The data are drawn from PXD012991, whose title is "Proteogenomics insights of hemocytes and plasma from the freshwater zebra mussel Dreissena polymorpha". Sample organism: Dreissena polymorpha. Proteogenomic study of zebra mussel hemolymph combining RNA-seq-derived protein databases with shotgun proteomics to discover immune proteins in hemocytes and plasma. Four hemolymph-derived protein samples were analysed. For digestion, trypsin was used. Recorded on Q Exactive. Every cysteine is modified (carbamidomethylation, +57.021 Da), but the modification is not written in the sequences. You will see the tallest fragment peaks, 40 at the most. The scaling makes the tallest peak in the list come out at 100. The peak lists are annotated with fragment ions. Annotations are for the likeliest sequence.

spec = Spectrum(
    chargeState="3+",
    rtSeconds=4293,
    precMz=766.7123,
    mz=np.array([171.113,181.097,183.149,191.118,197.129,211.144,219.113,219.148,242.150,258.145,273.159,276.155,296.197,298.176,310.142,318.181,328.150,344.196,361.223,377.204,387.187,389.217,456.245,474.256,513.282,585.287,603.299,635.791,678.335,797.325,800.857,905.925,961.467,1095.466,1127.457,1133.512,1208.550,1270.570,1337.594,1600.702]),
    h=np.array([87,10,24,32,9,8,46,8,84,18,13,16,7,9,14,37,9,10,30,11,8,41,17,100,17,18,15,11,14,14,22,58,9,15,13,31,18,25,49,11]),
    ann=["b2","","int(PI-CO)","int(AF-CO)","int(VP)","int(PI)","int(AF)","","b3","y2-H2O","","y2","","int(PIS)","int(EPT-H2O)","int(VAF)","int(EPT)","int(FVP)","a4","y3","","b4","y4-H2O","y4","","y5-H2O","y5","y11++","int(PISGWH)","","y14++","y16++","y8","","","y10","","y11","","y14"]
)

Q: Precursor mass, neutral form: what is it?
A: It is 2297.115 Da, since (m/z − 1.00728) × 3 gives that value.

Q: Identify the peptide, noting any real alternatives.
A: AVAFVPISGWHGDNMIEPTEK - high

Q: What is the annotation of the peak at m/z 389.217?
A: The signal at m/z 389.217 corresponds to b4, namely the first 4 residues (AVAF), charge 1+.

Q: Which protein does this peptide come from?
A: Elongation factor 1-alpha (DPMN_070061, A0A9D3Z4Q3), residues 187 to 207; the same sequence is also encoded elsewhere (other genes: 2).

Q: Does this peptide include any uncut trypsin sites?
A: None were missed.

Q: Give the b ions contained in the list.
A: b2, b3 and b4.